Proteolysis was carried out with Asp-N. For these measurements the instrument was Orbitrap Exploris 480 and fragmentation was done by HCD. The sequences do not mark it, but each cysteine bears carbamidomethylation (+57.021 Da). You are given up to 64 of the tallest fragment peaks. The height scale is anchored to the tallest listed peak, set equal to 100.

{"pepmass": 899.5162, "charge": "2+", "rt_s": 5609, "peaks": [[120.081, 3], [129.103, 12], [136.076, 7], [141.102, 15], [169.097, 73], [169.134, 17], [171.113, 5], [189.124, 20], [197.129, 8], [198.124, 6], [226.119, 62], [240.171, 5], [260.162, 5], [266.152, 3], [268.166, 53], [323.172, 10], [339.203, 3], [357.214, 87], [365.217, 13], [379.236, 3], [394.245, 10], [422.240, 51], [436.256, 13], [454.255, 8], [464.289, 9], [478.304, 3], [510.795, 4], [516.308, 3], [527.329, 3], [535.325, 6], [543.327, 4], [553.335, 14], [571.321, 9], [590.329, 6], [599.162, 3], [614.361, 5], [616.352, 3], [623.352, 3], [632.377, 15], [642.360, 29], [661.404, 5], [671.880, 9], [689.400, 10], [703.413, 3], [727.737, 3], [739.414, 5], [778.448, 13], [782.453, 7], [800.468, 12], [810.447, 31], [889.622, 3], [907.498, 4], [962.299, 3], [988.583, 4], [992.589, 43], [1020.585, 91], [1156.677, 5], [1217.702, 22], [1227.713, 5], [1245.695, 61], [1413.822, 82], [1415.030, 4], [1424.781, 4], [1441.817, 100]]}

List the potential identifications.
{"DVRSLAPAPLPQPVPAVA": "very high"}

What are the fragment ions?
- 141.102: int(AP-CO)
- 169.097: int(AP)
- 169.134: int(PV-CO)
- 171.113: y2-H2O
- 189.124: y2
- 197.129: int(PV)
- 198.124: int(PQ-CO)
- 226.119: int(PQ)
- 260.162: y3
- 266.152: int(PAP)
- 268.166: int(VPA)
- 323.172: int(PQP)
- 339.203: y4-H2O
- 357.214: y4
- 365.217: int(PVPA)
- 379.236: int(PAPL)
- 422.240: int(PQPV)
- 436.256: int(PLPQ)
- 454.255: b9²⁺
- 464.289: int(PVPAV)
- 510.795: b10²⁺
- 543.327: a5
- 553.335: y6
- 571.321: b5
- 590.329: int(PQPVPA)
- 614.361: a6
- 623.352: b12²⁺
- 632.377: int(PLPQPV)
- 642.360: b6
- 671.880: b13²⁺
- 739.414: b7
- 778.448: y8
- 782.453: a8
- 810.447: b8
- 907.498: b9
- 988.583: y10
- 992.589: a10
- 1020.585: b10
- 1156.677: y12
- 1217.702: a12
- 1227.713: y13
- 1245.695: b12
- 1413.822: a14
- 1424.781: b14-NH3
- 1441.817: b14

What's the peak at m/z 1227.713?
The peak at m/z 1227.713 belongs to y13, i.e. the last 13 residues (APAPLPQPVPAVA), charge 1+.